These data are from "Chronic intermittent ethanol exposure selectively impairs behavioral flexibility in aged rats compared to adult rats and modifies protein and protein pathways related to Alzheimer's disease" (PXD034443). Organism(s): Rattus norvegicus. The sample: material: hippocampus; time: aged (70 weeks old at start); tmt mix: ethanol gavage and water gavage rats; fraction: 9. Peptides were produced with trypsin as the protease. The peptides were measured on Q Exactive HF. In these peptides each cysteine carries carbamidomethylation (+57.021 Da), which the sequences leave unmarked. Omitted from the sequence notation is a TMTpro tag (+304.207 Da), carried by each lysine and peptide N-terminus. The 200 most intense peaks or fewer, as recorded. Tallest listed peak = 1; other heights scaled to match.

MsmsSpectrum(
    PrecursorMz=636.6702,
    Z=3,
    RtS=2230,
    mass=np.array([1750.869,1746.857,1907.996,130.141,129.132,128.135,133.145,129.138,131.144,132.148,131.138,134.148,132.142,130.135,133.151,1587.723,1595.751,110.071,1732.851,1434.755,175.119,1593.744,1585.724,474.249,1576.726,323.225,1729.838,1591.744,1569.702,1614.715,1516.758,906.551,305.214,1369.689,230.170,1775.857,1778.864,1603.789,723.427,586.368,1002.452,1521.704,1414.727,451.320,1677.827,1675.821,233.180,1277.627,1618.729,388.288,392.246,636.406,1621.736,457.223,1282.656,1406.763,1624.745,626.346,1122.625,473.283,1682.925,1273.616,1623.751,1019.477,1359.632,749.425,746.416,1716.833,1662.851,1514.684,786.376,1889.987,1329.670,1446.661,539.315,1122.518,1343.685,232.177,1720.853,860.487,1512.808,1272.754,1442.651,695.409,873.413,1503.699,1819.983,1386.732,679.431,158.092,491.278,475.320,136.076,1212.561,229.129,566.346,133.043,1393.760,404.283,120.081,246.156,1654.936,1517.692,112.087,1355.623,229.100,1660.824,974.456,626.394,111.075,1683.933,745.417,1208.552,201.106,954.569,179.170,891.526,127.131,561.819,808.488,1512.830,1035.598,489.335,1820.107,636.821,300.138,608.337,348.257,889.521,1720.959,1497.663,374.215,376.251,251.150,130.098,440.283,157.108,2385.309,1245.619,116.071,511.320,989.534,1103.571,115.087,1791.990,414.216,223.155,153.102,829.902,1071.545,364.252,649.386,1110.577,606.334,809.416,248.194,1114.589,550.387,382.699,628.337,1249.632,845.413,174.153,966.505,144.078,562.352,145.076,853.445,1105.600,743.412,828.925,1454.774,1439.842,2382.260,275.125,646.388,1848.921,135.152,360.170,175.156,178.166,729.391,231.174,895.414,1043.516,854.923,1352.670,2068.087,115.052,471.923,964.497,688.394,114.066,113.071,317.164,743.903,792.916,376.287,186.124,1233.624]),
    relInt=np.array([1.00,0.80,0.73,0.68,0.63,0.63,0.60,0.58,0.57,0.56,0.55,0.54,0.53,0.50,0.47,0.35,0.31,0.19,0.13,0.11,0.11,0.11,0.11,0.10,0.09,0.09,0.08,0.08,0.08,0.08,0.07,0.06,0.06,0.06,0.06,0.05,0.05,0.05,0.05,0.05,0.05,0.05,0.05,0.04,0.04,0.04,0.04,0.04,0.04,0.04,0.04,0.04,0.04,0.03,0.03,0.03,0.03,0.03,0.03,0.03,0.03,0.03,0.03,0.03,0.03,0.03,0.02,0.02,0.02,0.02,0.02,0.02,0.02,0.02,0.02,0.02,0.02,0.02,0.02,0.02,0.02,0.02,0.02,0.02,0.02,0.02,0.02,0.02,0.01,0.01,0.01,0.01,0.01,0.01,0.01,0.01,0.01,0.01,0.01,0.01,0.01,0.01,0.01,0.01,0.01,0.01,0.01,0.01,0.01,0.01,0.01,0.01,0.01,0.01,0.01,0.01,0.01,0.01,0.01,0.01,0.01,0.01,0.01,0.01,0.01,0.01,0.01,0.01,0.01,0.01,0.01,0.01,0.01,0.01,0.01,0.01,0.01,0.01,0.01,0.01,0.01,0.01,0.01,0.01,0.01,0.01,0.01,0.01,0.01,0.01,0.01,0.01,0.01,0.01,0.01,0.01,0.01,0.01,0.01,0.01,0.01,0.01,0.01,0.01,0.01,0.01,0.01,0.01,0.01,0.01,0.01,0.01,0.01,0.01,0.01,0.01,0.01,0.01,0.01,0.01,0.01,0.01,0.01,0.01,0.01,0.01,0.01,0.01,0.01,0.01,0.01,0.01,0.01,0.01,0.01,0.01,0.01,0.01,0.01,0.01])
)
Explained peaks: 175.119 is y(1)+ +R, 246.156 is y(2)+ +A, 474.249 is y(4)+ +PM, 906.551 is y(5)+ +K, 1035.598 is y(6)+ +E, 1122.625 is y(7)+ +S, 561.819 is y(7)++, 1282.656 is y(8)+ +C, 1369.689 is y(9)+ +S, 1516.758 is y(10)+ +F, 392.246 is b(1)+ +S, 539.315 is b(2)+ +F, 626.346 is b(3)+ +S, 786.376 is b(4)+ +C, 873.413 is b(5)+ +S, 1002.452 is b(6)+ +E, 1434.755 is b(7)+ +K, 1662.851 is b(9)+ +PM, 157.108 is y(1)-H2O+, 158.092 is y(1)-NH3+, 229.129 is y(2)-NH3+, 360.170 is y(3)-NH3+, 457.223 is y(4)-NH3+, 889.521 is y(5)-NH3+, 1105.600 is y(7)-NH3+, 1352.670 is y(9)-NH3+, 608.337 is b(3)-H2O+, 364.252 is a(1)+, 511.320 is a(2)+, 845.413 is a(5)+, 974.456 is a(6)+, 1406.763 is a(7)+, 1907.996 is p+, 112.087 is imm R-NH3, 120.081 is imm F, 133.043 is imm C(cam), 305.214 is whole tag, 127.131 is reporter ion, 128.135 is reporter ion, 129.132 is reporter ion, 129.138 is reporter ion, 130.135 is reporter ion, 130.141 is reporter ion, 131.138 is reporter ion, 131.144 is reporter ion, 132.142 is reporter ion, 132.148 is reporter ion, 133.145 is reporter ion, 133.151 is reporter ion, 134.148 is reporter ion, 135.152 is reporter ion
Suggested sequence: SFSCSEKPMAR (probable, 90%)
PTMs: only the fixed ones; Monoisotopic mass: 1906.9890 Da; Precursor mass error: -0.1 ppm; Bonds covered: 9 of 10; Residues the ladder does not order: P8-M9